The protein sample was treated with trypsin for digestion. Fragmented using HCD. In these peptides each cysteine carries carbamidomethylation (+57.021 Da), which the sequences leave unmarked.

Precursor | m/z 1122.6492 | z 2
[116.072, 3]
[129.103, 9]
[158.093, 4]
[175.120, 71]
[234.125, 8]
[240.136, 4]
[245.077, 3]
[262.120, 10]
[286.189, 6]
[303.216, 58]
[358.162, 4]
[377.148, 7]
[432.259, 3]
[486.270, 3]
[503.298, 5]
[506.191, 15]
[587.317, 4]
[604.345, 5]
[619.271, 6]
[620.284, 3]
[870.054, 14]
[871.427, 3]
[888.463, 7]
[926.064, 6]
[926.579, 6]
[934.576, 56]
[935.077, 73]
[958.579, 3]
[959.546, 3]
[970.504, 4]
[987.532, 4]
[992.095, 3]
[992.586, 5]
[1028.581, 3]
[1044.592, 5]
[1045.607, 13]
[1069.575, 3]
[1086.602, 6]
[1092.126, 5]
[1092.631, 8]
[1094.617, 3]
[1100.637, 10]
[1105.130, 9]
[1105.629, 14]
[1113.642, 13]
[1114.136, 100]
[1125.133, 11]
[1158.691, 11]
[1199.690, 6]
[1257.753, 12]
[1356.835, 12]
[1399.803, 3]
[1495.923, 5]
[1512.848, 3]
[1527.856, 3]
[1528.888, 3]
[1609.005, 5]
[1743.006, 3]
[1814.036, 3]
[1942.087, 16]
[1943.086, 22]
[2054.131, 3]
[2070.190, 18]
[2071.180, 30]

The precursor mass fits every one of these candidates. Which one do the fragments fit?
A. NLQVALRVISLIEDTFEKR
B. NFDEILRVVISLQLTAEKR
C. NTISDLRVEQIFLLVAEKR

Candidate B: NFDEILRVVISLQLTAEKR.

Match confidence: 0.99
Annotated peaks: y1 (175.120) | y2 (303.216) | y3 (432.259) | y4 (503.298) | y5 (604.345) | y8 (958.579) | y9 (1045.607) | y10 (1158.691) | y11 (1257.753) | y12 (1356.835) | y15^2 (870.054) | y16^2 (934.576) | y17^2 (992.095) | b2 (262.120) | b3 (377.148) | b4 (506.191) | b5 (619.271) | b7 (888.463) | b8 (987.532) | b9 (1086.602) | b10 (1199.690) | b12 (1399.803) | b13 (1527.856) | b17 (1942.087) | b18 (2070.190) | y1-NH3 (158.093) | y2-NH3 (286.189) | y4-NH3 (486.270) | y5-NH3 (587.317) | y9-NH3 (1028.581) | y16-NH3^2 (926.064) | b8-NH3 (970.504) | b9-NH3 (1069.575) | a2 (234.125) | prec-H2O^2 (1113.642) | prec-NH3^2 (1114.136) | int. DE (245.077) | int. DEI (358.162) | y16^2 isotope (935.077) | b17 isotope (1943.086) | b18 isotope (2071.180)